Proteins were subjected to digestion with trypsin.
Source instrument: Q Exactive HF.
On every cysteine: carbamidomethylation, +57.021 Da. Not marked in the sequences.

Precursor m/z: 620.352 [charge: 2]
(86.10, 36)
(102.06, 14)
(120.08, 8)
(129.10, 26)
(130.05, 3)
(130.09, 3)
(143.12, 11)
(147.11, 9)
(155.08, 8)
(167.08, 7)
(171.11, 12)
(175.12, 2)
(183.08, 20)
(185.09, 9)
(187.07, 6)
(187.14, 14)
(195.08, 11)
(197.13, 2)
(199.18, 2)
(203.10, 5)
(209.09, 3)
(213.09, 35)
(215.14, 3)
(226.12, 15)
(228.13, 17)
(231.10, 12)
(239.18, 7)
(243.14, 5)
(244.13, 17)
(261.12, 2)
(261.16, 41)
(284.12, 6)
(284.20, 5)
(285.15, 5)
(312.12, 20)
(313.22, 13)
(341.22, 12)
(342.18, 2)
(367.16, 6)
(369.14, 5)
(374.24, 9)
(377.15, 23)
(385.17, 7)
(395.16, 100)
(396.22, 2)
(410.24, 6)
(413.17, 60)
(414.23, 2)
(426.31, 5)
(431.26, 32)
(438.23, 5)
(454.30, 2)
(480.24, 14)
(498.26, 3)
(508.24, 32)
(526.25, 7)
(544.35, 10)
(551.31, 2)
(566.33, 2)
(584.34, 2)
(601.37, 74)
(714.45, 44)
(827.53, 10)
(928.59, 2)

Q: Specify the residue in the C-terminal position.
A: It is lysine (K).

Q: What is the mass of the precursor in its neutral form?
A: Take the m/z, subtract 1.00728, multiply what remains by 2, and you get 1238.689 Da.

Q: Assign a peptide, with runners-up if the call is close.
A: [-17.0265]-QAETLIGLGLNK [0.99]

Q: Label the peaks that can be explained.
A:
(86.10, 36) imm(L/I)
(102.06, 14) imm(E)
(120.08, 8) ?
(129.10, 26) y1-H2O
(130.05, 3) ?
(130.09, 3) y1-NH3
(143.12, 11) internal IG-CO
(147.11, 9) y1
(155.08, 8) a2
(167.08, 7) ?
(171.11, 12) internal IG
(175.12, 2) ?
(183.08, 20) b2
(185.09, 9) ?
(187.07, 6) ?
(187.14, 14) internal TL-CO
(195.08, 11) ?
(197.13, 2) internal TL-H2O
(199.18, 2) ?
(203.10, 5) internal ET-CO
(209.09, 3) ?
(213.09, 35) internal ET-H2O
(215.14, 3) internal TL
(226.12, 15) ?
(228.13, 17) internal LN
(231.10, 12) internal ET
(239.18, 7) ?
(243.14, 5) y2-H2O
(244.13, 17) y2-NH3
(261.12, 2) ?
(261.16, 41) y2
(284.12, 6) a3
(284.20, 5) internal LIG
(285.15, 5) internal GLN
(312.12, 20) b3
(313.22, 13) ?
(341.22, 12) internal IGLG
(342.18, 2) ?
(367.16, 6) ?
(369.14, 5) ?
(374.24, 9) y3
(377.15, 23) ?
(385.17, 7) a4
(395.16, 100) b4-H2O
(396.22, 2) ?
(410.24, 6) ?
(413.17, 60) b4
(414.23, 2) y4-NH3
(426.31, 5) ?
(431.26, 32) y4
(438.23, 5) ?
(454.30, 2) ?
(480.24, 14) ?
(498.26, 3) a5
(508.24, 32) b5-H2O
(526.25, 7) b5
(544.35, 10) y5
(551.31, 2) ?
(566.33, 2) ?
(584.34, 2) y6-NH3
(601.37, 74) y6
(714.45, 44) y7
(827.53, 10) y8
(928.59, 2) y9

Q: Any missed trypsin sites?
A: Missed cleavages: none.